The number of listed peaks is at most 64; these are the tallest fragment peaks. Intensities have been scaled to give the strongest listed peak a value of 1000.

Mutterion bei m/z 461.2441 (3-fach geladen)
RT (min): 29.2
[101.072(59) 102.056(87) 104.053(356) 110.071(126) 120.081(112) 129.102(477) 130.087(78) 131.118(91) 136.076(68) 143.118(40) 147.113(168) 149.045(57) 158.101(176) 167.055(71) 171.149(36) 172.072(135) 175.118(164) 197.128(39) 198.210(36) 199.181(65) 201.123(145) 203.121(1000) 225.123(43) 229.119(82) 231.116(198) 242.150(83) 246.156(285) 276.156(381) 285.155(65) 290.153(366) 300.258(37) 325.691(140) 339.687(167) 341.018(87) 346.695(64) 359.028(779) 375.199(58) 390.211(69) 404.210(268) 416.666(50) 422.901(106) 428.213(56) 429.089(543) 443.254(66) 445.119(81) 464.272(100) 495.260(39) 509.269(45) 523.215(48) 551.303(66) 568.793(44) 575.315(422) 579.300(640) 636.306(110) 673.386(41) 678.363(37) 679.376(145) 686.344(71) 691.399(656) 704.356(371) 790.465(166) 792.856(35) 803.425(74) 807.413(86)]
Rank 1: DLRGHVELSEAR
Conf.: almost certain, 99%
Mods: none
Molecular formula: C57H96N20O20
Monoisotopic mass: 1380.7110 Da
Precursor error: -0.4 ppm
Matched intensity: 35%
Protein's organism: Homo sapiens
Fragment assignments:
| m/z | ion |
|---|---|
| 102.056 | imm(E) |
| 110.071 | imm(H) |
| 175.118 | y1 |
| 201.123 | a2 |
| 229.119 | b2 |
| 246.156 | y2 |
| 290.153 | b5^2 |
| 339.687 | b6^2 |
| 375.199 | y3 |
| 404.210 | b7^2 |
| 422.901 | y11^3 |
| 464.272 | internal LRGH |
| 495.260 | b9-H2O^2 |
| 551.303 | a5 |
| 568.793 | b10^2 |
| 575.315 | y5 |
| 579.300 | b5 |
| 678.363 | b6 |
| 686.344 | y6-H2O |
| 704.356 | y6 |
| 803.425 | y7 |
| 807.413 | b7 |

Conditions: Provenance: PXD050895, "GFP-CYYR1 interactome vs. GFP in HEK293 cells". The sample was prepared from Homo sapiens. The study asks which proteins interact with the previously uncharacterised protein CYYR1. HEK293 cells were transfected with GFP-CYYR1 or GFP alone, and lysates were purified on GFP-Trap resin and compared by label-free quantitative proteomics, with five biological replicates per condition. The sample: strain: HEK293; material: cell lysate; extract: GFP-Trap affinity pull-down. The protease used was trypsin. How were the spectra acquired? On Q Exactive HF-X, using HCD.